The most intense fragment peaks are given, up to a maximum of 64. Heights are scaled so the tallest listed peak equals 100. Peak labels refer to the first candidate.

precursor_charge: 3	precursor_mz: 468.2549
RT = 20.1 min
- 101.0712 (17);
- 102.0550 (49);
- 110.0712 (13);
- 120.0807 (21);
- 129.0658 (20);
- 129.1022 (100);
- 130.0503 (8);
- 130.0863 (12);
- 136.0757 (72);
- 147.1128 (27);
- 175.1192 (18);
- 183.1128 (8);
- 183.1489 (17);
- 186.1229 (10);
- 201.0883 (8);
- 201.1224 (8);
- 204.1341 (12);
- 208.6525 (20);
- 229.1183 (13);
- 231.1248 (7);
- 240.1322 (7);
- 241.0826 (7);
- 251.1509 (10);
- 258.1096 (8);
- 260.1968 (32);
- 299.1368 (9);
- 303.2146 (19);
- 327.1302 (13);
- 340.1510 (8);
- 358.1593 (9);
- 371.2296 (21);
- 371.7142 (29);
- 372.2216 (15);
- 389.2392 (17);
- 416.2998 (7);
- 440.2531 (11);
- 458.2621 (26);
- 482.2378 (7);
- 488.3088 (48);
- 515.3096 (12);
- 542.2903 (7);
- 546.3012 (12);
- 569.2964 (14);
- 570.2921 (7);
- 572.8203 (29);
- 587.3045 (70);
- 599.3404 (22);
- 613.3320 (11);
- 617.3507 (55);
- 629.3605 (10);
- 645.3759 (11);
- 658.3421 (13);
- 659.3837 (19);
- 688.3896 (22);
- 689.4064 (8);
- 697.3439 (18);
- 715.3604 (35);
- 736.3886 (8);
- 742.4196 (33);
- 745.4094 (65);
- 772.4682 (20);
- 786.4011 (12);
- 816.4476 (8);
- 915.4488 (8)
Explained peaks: 101.0712: internal-AG-CO; 102.0550: immonium E; 129.0658: internal-AG; 129.1022: y1-H2O; 130.0863: y1-NH3; 147.1128: y1; 183.1128: internal-SL-H2O; 201.0883: internal-EA; 201.1224: internal-SL; 229.1183: internal-EV; 258.1096: internal-EAG; 260.1968: y2; 340.1510: internal-EVE-H2O; 358.1593: internal-EVE; 371.2296: y3-H2O; 389.2392: y3; 440.2531: b4-H2O; 458.2621: b4; 488.3088: y4; 569.2964: b5-H2O; 587.3045: b5; 599.3404: y5-H2O; 617.3507: y5; 658.3421: b6; 688.3896: y6; 715.3604: b7; 745.4094: y7; 786.4011: b8; 816.4476: y8; 915.4488: b9
First choice: KSLEEAGAEVELK (confidence 99%)
Mass error: +5.5 ppm | Share of listed intensity explained: 59% | Backbone bonds with an ion: 9 of 12 | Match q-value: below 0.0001 | Protein match: Large ribosomal subunit protein bL12 (rplL, F0RA31) | Species: Cellulophaga lytica | Order taken from the database: K1-E4

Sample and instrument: Organisms in this study: Cellulophaga lytica and Pseudosulfitobacter pseudonitzschiae. Sample conditions: material: cells from agar colonies; medium: RMAR agar (1.2% agar). Digestion was done with trypsin. Instrument and fragmentation method: Orbitrap Exploris 480, HCD.